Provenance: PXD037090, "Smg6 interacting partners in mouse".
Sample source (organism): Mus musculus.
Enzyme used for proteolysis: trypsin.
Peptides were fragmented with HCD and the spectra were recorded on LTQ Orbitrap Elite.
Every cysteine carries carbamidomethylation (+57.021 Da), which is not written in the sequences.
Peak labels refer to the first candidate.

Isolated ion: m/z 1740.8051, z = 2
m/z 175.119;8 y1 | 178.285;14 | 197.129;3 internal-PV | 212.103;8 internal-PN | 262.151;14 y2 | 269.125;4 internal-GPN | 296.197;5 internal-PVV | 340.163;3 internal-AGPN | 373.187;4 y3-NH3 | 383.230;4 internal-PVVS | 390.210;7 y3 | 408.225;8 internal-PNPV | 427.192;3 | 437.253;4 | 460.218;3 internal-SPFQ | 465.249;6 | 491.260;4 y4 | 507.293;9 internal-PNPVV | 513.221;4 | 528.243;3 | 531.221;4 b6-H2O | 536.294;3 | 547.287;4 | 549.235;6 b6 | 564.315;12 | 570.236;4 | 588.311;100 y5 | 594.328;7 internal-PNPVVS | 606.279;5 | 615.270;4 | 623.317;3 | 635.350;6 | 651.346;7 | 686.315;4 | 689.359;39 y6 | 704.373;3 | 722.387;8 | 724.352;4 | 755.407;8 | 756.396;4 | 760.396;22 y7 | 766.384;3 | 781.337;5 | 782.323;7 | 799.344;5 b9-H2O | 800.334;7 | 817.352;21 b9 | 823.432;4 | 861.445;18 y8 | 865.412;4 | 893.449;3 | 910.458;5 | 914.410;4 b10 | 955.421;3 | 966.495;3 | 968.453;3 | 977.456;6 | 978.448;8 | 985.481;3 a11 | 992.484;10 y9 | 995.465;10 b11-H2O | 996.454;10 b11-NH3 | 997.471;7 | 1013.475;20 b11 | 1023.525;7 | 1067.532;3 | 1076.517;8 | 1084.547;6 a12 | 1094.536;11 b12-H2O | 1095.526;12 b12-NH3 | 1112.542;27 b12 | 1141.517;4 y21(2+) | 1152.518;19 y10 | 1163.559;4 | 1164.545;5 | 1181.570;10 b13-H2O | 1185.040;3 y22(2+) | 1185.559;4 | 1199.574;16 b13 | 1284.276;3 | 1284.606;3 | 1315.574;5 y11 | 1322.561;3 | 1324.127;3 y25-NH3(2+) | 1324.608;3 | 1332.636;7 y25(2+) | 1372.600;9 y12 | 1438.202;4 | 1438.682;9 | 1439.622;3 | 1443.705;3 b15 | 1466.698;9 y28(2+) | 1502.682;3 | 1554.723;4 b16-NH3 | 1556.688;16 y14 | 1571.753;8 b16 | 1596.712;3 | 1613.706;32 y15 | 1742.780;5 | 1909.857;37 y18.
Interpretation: MASTSAGPNPVVSPFQPAQGPSGYCMTATPTQSR
Confidence in the match: 99%
Alternatives: nothing close
Modified residues: only the fixed ones | Formula: C147H230N42O50S3 | Theoretical neutral mass: 3479.5908 Da | Matched intensity: 71% | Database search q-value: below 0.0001 | From protein: Polyadenylate-binding protein (Pabpc6, Q9D4E6) | Taxon: Mus musculus | Residues whose order the peaks leave open: M1-A6, G7-N9, P14-F15, P17-Q19, P21-S22